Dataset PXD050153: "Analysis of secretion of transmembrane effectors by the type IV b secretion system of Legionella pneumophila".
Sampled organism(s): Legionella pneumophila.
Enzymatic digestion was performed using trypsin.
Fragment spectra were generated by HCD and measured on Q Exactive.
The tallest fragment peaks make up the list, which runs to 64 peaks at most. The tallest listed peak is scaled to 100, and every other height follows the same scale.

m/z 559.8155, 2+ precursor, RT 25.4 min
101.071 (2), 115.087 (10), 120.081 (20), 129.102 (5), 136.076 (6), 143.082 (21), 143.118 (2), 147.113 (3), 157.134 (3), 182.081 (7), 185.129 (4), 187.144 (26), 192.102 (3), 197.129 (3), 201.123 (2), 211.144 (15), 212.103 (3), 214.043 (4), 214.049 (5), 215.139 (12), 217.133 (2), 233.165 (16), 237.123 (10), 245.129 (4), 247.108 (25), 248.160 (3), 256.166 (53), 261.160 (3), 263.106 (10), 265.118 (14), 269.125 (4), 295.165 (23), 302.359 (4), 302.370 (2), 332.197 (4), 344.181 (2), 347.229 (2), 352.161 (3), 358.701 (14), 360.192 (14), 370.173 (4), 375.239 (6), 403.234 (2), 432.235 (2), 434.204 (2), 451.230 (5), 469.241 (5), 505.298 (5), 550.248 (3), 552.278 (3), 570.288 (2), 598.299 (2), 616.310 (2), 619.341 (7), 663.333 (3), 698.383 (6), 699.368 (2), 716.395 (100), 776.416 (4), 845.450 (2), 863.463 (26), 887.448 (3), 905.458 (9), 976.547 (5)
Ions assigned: 147.113 [y1] | 248.160 [y2] | 347.229 [y3] | 505.298 [y5] | 619.341 [y6] | 716.395 [y7] | 358.701 [y7 2+] | 863.463 [y8] | 432.235 [y8 2+] | 976.547 [y9] | 143.082 [b2] | 256.166 [b3] | 403.234 [b4] | 129.102 [y1-H2O] | 698.383 [y7-H2O] | 699.368 [y7-NH3] | 845.450 [y8-H2O] | 115.087 [a2] | 375.239 [a4] | 157.134 [int(AL-CO)] | 185.129 [int(AL)] | 201.123 [int(TV)] | 212.103 [int(PN)] | 217.133 [int(FP-CO)] | 233.165 [int(LF-CO)] | 245.129 [int(FP)] | 261.160 [int(LF)] | 269.125 [int(PNG)] | 332.197 [int(ALF)] | 370.173 [int(PNGT)] | 469.241 [int(PNGTV)] | 570.288 [int(PNGTVT)] | 120.081 [immonium F]
Possible sequences:
1. AALFPNGTVTK | almost certain, 99%
Modifications: none; Chemical formula: C51H83N13O15; Monoisotopic mass: 1117.6132 Da; Error: +2.9 ppm; Matched intensity: 61%; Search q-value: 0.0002; Measured neutral mass: 1117.616 Da